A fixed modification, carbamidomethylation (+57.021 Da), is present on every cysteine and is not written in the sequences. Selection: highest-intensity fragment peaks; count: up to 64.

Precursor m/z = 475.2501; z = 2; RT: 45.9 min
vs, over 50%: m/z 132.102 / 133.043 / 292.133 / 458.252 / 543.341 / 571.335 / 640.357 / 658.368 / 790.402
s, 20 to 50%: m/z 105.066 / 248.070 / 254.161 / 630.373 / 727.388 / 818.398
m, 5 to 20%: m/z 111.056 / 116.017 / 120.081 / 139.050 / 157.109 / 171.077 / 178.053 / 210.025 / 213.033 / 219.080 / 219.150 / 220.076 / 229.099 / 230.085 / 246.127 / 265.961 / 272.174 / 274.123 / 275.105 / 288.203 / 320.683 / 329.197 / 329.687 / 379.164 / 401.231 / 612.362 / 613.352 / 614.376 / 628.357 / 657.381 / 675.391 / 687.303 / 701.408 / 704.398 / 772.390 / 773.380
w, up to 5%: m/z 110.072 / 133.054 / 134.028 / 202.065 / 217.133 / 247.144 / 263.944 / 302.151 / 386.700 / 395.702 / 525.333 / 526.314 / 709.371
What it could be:
- RPFGISCL | 99%
Chemical formula: C42H68N12O11S
Precursor error: +0.6 ppm
Bond coverage: 6 of 7
Peaks accounted for: {"y1": 132.102, "y2": 292.133, "y3": 379.164, "b2": 254.161, "b3": 401.231, "b4": 458.252, "b5": 571.335, "b6": 658.368, "b6 2+": 329.687, "b7": 818.398, "y2-H2O": 274.123, "b6-H2O": 640.357, "b6-H2O 2+": 320.683, "a5": 543.341, "a6": 630.373, "a7": 790.402, "internal-SC-CO": 220.076, "internal-SC": 248.070, "internal-PFG": 302.151, "imm(F)": 120.081, "imm(C(cam))": 133.043}

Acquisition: enzyme=trypsin. Tandem mass spectra were obtained on Q Exactive by means of HCD fragmentation.